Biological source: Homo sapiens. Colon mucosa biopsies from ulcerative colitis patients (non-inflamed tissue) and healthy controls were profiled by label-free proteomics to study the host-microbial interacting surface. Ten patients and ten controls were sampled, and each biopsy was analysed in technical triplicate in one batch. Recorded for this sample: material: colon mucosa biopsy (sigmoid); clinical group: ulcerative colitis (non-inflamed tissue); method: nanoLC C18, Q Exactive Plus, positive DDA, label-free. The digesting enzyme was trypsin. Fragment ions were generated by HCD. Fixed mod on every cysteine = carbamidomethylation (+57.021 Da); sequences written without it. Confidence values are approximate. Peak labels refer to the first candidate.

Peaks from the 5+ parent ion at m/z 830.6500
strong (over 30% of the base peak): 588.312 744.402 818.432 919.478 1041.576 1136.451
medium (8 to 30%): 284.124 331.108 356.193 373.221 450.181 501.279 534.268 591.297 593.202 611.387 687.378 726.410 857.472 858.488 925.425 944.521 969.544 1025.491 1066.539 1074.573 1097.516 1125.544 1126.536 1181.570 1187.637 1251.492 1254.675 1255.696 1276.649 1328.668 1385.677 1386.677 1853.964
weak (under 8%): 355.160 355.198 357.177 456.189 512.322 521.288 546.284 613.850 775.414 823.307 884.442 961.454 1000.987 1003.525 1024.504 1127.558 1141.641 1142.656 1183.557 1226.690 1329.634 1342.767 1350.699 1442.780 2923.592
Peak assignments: 373.221 -> y3 +PTR; 501.279 -> y4 +Q; 588.312 -> y5 +S; 687.378 -> y6 +V; 744.402 -> y7 +G; 857.472 -> y8 +L; 944.521 -> y9 +S; 1041.576 -> y10 +P; 521.288 -> y10^2; 512.322 -> b4; 611.387 -> b5 +V; 726.410 -> b6 +D; 969.544 -> b8 +KD; 1254.675 -> b10 +WV; 1853.964 -> b17; 1187.637 -> b33^3; 356.193 -> y3-17; 775.414 -> y15-18^2; 355.198 -> b6-17^2; 1226.690 -> a10; 284.124 -> internal-PDA; 355.160 -> internal-PDAA
Ranked matches:
  RLIEVDKDWVPDAAGTSLYVRPVLIGNEPSLGVSQPTR via the M+1 peak [likely]
  RLIEVDKDWVPDAAGTSLYVRPVLIGN(+0.98)EPSLGVSQPTR [unlikely]
Deamidation and a 13C precursor both add about 1 Da.
Protein: Branched-chain-amino-acid aminotransferase, mitochondrial (BCAT2, O15382) | Protein's organism: Homo sapiens